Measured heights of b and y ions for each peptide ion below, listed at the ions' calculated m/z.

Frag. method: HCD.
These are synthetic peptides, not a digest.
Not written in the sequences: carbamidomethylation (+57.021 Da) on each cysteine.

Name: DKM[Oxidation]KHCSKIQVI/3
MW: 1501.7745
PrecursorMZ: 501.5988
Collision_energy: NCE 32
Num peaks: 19
132.102 94 y1+
231.170 57 y2+
244.129 28 b2+
328.663 9 b5++
359.229 4 y3+
391.165 6 b3+
408.678 9 b6++
424.239 4 y7++
492.768 26 y8++
516.242 25 b8++
519.260 18 b4+
556.816 6 y9++
572.784 35 b9++
630.334 30 y10++
636.813 100 b10++
686.347 61 b11++
816.349 3 b6+
847.471 11 y7+
1031.476 3 b8+

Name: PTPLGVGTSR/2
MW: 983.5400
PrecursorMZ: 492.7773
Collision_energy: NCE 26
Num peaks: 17
175.119 1 y1+
199.108 26 b2+
262.151 1 y2+
296.160 1 b3+
345.201 1 y7++
363.199 1 y3+
393.727 100 y8++
409.245 2 b4+
420.220 8 y4+
444.251 11 y9++
466.266 1 b5+
519.289 2 y5+
565.334 1 b6+
576.310 25 y6+
689.394 7 y7+
786.447 74 y8+
887.495 5 y9+

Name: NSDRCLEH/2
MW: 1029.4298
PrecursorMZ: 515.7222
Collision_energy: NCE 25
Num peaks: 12
156.077 80 y1+
202.082 2 b2+
285.119 8 y2+
357.671 9 y5++
415.185 2 y6++
438.187 4 b7++
458.701 8 y7++
473.210 2 b4+
633.241 4 b5+
746.325 13 b6+
829.362 4 y6+
875.368 100 b7+

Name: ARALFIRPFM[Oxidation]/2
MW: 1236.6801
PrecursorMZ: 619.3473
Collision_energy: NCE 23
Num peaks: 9
166.053 100 y1+
228.146 21 b2+
410.174 32 y3+
414.764 19 b7++
470.260 9 y7++
536.824 19 b9++
826.428 24 y6+
828.520 13 b7+
1010.549 29 y8+

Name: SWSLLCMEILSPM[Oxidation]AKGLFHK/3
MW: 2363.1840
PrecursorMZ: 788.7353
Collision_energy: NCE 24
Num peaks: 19
147.113 5 y1+
274.119 55 b2+
361.151 13 b3+
431.240 7 y3+
474.235 9 b4+
522.787 12 y9++
566.303 20 y10++
587.319 8 b5+
622.845 8 y11++
679.387 7 y12++
743.908 5 y13++
809.428 15 y14++
878.390 8 b7+
889.444 59 y15++
945.986 55 y16++
1002.528 21 y17++
1044.566 17 y9+
1046.044 100 y18++
1131.598 5 y10+

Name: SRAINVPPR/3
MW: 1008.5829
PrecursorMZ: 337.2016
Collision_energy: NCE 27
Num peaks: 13
158.092 3 b3++
175.119 36 y1+
185.116 15 y3++
244.140 3 b2+
271.656 5 b5++
272.172 26 y2+
315.178 9 b3+
369.224 100 y3+
428.262 20 b4+
468.293 7 y4+
542.305 97 b5+
582.336 3 y5+
641.373 5 b6+

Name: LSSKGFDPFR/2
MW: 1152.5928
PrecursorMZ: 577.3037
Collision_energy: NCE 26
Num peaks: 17
175.119 7 y1+
201.123 7 b2+
416.250 6 b4+
419.240 100 y3+
433.730 13 y7++
473.272 3 b5+
477.246 36 y8++
520.762 33 y9++
534.267 6 y4+
620.340 4 b6+
681.336 8 y5+
735.367 63 b7+
738.357 57 y6+
866.452 5 y7+
953.484 10 y8+
979.488 1 b9+
1040.516 3 y9+

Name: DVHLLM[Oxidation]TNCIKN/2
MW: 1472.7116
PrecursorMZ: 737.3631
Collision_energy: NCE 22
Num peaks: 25
133.061 10 y1+
261.156 63 y2+
352.162 66 b3+
374.240 8 y3+
465.246 52 b4+
470.731 2 b8++
505.244 7 y8++
534.270 8 y4+
550.747 14 b9++
561.786 2 y9++
578.330 25 b5+
607.289 8 b10++
630.315 100 y10++
648.313 9 y5+
671.336 30 b11++
679.850 39 y11++
725.365 19 b6+
749.361 17 y6+
826.413 6 b7+
896.396 25 y7+
940.456 9 b8+
1009.481 29 y8+
1100.486 12 b9+
1122.565 24 y9+
1213.570 40 b10+

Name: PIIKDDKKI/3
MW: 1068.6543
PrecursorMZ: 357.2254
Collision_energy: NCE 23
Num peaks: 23
132.102 12 y1+
194.650 5 y3++
211.144 33 b2+
226.665 2 b4++
252.163 72 y4++
260.197 11 y2+
284.179 15 b5++
309.676 7 y5++
324.228 9 b3+
341.692 11 b6++
373.724 24 y6++
388.292 13 y3+
405.740 4 b7++
430.266 100 y7++
452.323 4 b4+
486.808 83 y8++
503.319 10 y4+
567.350 26 b5+
618.346 21 y5+
682.377 11 b6+
746.441 43 y6+
810.472 6 b7+
859.525 6 y7+

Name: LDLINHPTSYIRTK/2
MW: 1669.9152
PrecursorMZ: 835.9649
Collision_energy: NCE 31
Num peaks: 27
147.113 2 y1+
229.118 7 b2+
248.160 1 y2+
342.202 23 b3+
404.262 4 y3+
455.286 5 b4+
483.274 3 y8++
517.346 3 y4+
551.804 9 y9++
569.329 5 b5+
608.825 15 y10++
665.367 8 y11++
680.409 3 y5+
706.388 25 b6+
712.388 6 b12++
721.909 34 y12++
762.912 4 b13++
767.441 5 y6+
779.423 6 y13++
868.489 5 y7+
904.489 1 b8+
965.541 100 y8+
1102.600 22 y9+
1154.584 2 b10+
1216.643 21 y10+
1267.668 1 b11+
1329.727 2 y11+

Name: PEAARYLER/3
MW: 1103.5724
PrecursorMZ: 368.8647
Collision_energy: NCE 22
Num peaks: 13
175.119 4 y1+
227.103 6 b2+
263.143 1 b5++
298.140 1 b3+
304.162 1 y2+
344.674 1 b6++
401.216 1 b7++
404.227 3 y6++
417.246 1 y3+
439.746 58 y7++
465.738 2 b8++
504.267 100 y8++
580.309 2 y4+

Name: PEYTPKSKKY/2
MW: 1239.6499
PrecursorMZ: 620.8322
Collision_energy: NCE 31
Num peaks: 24
182.081 6 y1+
227.103 72 b2+
310.176 25 y2+
327.203 2 y5++
375.729 4 y6++
390.166 26 b3+
426.253 2 y7++
438.271 5 y3+
466.248 7 b8++
491.214 19 b4+
507.785 13 y8++
525.303 8 y4+
530.295 100 b9++
572.306 17 y9++
588.266 1 b5+
653.398 3 y5+
716.361 4 b6+
750.451 55 y6+
803.393 4 b7+
851.499 24 y7+
931.488 22 b8+
1014.562 50 y8+
1059.583 3 b9+
1143.604 18 y9+

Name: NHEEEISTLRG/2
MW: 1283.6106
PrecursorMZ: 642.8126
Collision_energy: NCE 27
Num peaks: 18
232.140 3 y2+
252.109 100 b2+
345.224 3 y3+
381.152 32 b3+
446.272 7 y4+
510.194 12 b4+
533.304 30 y5+
585.791 61 y10++
605.297 9 b10++
639.237 14 b5+
646.388 22 y6+
752.321 10 b6+
775.431 22 y7+
839.353 2 b7+
904.473 51 y8+
940.401 1 b8+
1033.516 86 y9+
1053.485 1 b9+